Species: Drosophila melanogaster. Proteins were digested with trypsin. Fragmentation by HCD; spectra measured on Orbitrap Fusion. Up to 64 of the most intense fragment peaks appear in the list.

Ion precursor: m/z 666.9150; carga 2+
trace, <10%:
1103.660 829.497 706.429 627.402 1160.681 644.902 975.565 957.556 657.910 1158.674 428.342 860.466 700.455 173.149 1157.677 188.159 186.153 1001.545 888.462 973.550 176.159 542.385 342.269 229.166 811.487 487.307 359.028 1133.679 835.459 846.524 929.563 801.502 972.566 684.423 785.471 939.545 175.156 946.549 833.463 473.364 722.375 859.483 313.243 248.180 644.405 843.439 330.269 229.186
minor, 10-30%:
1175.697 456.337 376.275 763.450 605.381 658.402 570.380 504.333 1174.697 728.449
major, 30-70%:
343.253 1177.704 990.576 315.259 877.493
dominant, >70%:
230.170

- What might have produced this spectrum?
  (tmt)-IINGTTQK(tmt)
Posterior probability: 99%

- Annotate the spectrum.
  y1+ at 376.275, y2+ at 504.333, y3+ at 605.381, y4+ at 706.429, y5+ at 763.450, y6+ at 877.493, y7+ at 990.576, b1+ at 343.253, b2+ at 456.337, b3+ at 570.380, b4+ at 627.402, b5+ at 728.449, b6+ at 829.497, b7+ at 957.556, y2-NH3+ at 487.307, y6-H2O+ at 859.483, y6-NH3+ at 860.466, y7-H2O+ at 972.566, y7-NH3+ at 973.550, b6-H2O+ at 811.487, b7-H2O+ at 939.545, a1+ at 315.259, a2+ at 428.342, a3+ at 542.385, a5+ at 700.455, a6+ at 801.502, a7+ at 929.563, prec-H2O++ at 657.910, prec-NH3++ at 658.402, intact tag at 230.170

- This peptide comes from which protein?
  Transporter (CG1732, Q6NND1), residues 202 to 209 (shared; other genes: 1).

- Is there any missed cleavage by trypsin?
  None were missed.

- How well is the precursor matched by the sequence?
  Taking 666.9162 as the calculated m/z, the error equals -1.8 ppm.

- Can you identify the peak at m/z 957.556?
  The peak at m/z 957.556 is assigned to b7+, which represents the first 7 residues (IINGTTQ), charge 1+.